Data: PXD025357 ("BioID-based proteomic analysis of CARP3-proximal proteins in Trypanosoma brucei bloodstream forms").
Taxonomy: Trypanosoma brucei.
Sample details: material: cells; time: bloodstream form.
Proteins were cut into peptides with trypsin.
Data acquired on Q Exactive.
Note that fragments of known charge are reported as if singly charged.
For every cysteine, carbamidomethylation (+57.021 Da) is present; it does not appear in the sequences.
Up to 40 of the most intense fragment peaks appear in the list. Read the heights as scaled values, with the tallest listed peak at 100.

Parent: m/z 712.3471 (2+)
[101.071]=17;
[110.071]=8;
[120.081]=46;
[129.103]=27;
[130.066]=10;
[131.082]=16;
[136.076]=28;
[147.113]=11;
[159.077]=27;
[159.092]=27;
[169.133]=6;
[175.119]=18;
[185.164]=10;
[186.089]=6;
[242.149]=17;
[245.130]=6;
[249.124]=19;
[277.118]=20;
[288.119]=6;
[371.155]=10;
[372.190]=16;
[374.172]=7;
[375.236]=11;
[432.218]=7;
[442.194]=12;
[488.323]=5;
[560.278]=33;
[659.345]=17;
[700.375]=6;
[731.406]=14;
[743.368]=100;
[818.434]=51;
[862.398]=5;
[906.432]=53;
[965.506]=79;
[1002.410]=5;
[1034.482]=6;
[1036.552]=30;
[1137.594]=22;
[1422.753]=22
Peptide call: EFLQYPVDDAAR
Probability correct: 99%
Runners-up: none close
Modified residues: none; Formula: C64H94N16O21; Mass error: +1.2 ppm; Backbone bonds with an ion: 6 of 11; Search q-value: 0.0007; Protein: Protein transport protein SEC23 (Tb10.6k15.2840, Q38AJ0); Residues: 662-673; Protein's organism: Trypanosoma brucei; Precursor neutral mass: 1422.680 Da; Order not shown by the fragments: E1-F2, P6-D8, D9-A11
Ion assignments:
175.119	y1 +R
432.218	y4 +DAA
743.368	y7 +PVD
372.190	y7++
906.432	y8 +Y
1034.482	y9 +Q
277.118	b2 +EF
249.124	a2
101.071	imm Q
120.081	imm F
136.076	imm Y